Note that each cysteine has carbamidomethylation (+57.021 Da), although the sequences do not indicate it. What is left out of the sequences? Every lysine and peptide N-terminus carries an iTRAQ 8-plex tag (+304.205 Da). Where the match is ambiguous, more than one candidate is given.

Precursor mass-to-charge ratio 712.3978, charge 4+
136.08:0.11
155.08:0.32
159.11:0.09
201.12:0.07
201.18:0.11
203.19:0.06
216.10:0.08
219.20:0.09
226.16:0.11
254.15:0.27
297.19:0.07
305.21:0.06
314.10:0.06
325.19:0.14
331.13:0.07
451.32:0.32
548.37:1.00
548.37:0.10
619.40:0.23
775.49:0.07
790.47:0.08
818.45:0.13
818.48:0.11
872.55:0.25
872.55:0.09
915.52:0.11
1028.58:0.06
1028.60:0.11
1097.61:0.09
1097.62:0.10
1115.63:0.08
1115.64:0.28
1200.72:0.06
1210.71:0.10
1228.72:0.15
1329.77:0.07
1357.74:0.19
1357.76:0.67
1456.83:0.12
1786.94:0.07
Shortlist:
1) EREVPISLEVSQDSTPGVAPK	very high, 99%
Precursor error: -0.9 ppm; Matched intensity: 58%; Cleavages seen: 13 of 20; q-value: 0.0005; Source protein: IF rod domain-containing protein (SYNM, A0ABI7WH75); Residues: 576-596; Neutral mass: 2845.562 Da; Residues whose order the peaks leave open: E1-V4, S11-D13, S14-T15, G17-V18
What each peak is:
155.08 internal PG
201.12 internal IS
216.10 internal SQ
305.21 tag ion
325.19 internal PGVA
331.13 internal SQD
451.32 y1
548.37 y2
619.40 y3
775.49 y5
790.47 a4
818.45 b4
872.55 y6
915.52 b5
1028.60 b6
1097.62 b7-18
1115.64 b7
1200.72 a8
1210.71 b8-18
1228.72 b8
1357.76 b9
1456.83 b10
1786.94 b13

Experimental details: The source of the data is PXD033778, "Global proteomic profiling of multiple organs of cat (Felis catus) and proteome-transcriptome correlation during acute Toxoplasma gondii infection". Sample organism: Felis catus. Experimental condition: time: 7 days post-infection. Proteins were subjected to digestion with trypsin. Mass spectrometer used: TripleTOF 5600.